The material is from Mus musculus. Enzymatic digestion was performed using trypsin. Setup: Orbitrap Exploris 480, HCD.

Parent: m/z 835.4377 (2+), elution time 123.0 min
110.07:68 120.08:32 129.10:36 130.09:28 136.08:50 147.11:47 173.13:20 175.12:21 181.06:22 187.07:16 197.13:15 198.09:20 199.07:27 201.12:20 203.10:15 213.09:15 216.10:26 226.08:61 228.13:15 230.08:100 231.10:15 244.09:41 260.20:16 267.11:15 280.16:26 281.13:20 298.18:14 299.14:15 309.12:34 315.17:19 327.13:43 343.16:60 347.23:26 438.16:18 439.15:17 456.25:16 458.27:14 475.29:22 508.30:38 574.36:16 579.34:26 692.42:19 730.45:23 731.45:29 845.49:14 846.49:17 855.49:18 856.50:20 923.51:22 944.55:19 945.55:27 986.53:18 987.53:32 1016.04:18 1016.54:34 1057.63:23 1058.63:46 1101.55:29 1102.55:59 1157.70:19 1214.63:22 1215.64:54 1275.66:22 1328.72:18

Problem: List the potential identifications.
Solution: DNLLLDMYLAPHVR 99%

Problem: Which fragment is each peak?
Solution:
175.12  y_1 +R
508.30  y_4 +PHV
579.34  y_5 +A
692.42  y_6 +L
855.49  y_7 +Y
986.53  y_8 +M
1101.55  y_9 +D
1214.63  y_10 +L
230.08  b_2 +DN
343.16  b_3 +L
456.25  b_4 +L
315.17  a_3
110.07  immonium H
136.08  immonium Y

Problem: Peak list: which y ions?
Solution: y1, y4, y5, y6, y7, y8, y9 and y10.

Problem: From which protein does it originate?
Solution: COP9 signalosome complex subunit 1 (Gps1, Q99LD4), residues 330 to 343.

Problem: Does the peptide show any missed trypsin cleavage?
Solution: The peptide contains none.

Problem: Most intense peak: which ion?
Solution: That's b_2 at m/z 230.08, in other words the first 2 residues (DN), charge 1+.